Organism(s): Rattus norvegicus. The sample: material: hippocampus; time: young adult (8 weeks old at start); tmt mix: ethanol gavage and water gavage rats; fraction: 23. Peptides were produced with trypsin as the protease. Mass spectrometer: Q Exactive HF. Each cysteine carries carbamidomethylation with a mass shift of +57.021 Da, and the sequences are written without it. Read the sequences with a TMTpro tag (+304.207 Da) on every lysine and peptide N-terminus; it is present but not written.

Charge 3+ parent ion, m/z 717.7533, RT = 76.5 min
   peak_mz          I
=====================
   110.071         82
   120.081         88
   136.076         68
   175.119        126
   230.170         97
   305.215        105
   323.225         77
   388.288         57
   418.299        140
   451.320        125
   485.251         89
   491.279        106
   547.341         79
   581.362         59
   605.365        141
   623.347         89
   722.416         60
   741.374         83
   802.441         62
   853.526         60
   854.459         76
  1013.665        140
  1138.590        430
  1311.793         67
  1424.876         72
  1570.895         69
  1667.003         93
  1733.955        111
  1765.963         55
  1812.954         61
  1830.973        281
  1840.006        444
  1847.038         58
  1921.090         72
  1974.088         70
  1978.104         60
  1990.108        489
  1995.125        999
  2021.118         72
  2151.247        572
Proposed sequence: LYKPNSILEFYR
Assignment confidence: 99%
Chemical formula: C90[13C]14H161N19[15N]4O25
Backbone bonds with an ion: 7 of 11
Order not fixed by the main ion series: P4-S6, L8-E9, F10-Y11
Interpreted peaks:
120.08,imm(F)
136.08,imm(Y)
175.12,y1
305.22,tag ion
418.30,b1
485.25,y3
581.36,b2
1013.67,b3
1138.59,y9
1311.79,b6
1424.88,b7
1570.90,y10
1667.00,b9
1733.96,y11
2151.25,prec